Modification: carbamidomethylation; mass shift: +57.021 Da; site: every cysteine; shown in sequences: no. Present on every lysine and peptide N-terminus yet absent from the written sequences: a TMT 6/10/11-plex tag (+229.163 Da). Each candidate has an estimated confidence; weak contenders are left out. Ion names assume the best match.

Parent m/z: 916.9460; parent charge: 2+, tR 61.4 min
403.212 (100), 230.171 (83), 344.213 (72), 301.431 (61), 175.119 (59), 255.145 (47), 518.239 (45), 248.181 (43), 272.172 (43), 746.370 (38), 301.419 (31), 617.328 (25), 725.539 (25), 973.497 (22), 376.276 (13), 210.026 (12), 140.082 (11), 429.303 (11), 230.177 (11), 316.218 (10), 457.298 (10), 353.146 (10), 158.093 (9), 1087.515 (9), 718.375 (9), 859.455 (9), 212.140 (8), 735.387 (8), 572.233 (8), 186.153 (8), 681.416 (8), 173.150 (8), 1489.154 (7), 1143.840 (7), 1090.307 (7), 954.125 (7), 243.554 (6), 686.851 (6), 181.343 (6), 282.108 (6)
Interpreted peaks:
ion	m/z
y1	175.119
y2	272.172
y3	403.212
y4	518.239
y9	1087.515
b1	344.213
b2	457.298
b3	617.328
b4	746.370
b5	859.455
b6	973.497
y1-NH3	158.093
y2-NH3	255.145
a1	316.218
a2	429.303
a4	718.375
cleaved tag	230.171
Suggested sequence: NLCEININDDMPR (firm)
Modified residues: only the fixed ones | Formula: C72[13C]4H126N21[15N]O26S2 | Monoisotopic mass: 1831.8760 Da | Matched intensity: 65% | Protein's organism: Mus musculus | Measured neutral mass: 1831.877 Da

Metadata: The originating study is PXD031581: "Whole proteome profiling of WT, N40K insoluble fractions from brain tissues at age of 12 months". The sample is from Mus musculus. Recorded for this sample: run type: fraction series; material: hippocampus; time: 12 months of age; extract: RIPA-insoluble fraction (8 M urea, 2% SDS); tmt mix: wild type and N40K transgenic; fraction: 35. Enzyme: trypsin. Setup: Q Exactive HF, HCD.